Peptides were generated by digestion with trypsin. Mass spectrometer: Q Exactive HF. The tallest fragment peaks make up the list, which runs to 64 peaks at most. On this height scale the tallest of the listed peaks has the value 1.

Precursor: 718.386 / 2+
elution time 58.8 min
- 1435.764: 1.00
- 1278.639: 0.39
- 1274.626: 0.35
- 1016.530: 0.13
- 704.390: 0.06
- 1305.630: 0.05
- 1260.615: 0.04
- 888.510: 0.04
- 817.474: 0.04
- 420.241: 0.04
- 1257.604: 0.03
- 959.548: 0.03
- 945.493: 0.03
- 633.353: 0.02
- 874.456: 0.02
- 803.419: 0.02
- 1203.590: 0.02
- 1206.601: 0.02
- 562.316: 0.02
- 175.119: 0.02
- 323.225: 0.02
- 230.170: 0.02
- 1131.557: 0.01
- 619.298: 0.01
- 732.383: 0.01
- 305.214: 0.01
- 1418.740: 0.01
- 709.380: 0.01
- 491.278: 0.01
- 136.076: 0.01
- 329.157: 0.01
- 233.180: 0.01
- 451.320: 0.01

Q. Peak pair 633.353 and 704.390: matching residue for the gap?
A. Here the gap is 71.037, a match for alanine (A) with its residue mass of 71.037.

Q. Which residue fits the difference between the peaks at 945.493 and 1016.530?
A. Delta = 71.037; match: alanine (A) (residue mass 71.037).

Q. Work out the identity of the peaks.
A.
| m/z | ion |
|---|---|
| 175.119 | y1+ |
| 619.298 | y6+ |
| 732.383 | y7+ |
| 803.419 | y8+ |
| 874.456 | y9+ |
| 945.493 | y10+ |
| 1016.530 | y11+ |
| 420.241 | b1+ |
| 491.278 | b2+ |
| 562.316 | b3+ |
| 633.353 | b4+ |
| 704.390 | b5+ |
| 817.474 | b6+ |
| 888.510 | b7+ |
| 959.548 | b8+ |
| 329.157 | y3-NH3+ |
| 709.380 | precursor-H2O++ |
| 1435.764 | precursor+ |
| 305.214 | intact tag |

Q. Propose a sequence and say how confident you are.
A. (tmtpro)-DAAAALAAMNGR
Match probability: 99%
Next best: -

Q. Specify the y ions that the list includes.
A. y1, y6, y7, y8, y9, y10 and y11.

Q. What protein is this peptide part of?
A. Nucleolysin TIAR (Tial1, A0A9K3Y710), residues 77 to 88.

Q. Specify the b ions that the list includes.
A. b1, b2, b3, b4, b5, b6, b7 and b8.

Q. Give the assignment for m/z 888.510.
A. The peak at m/z 888.510 belongs to b7+, i.e. the first 7 residues (DAAAALA), charge 1+.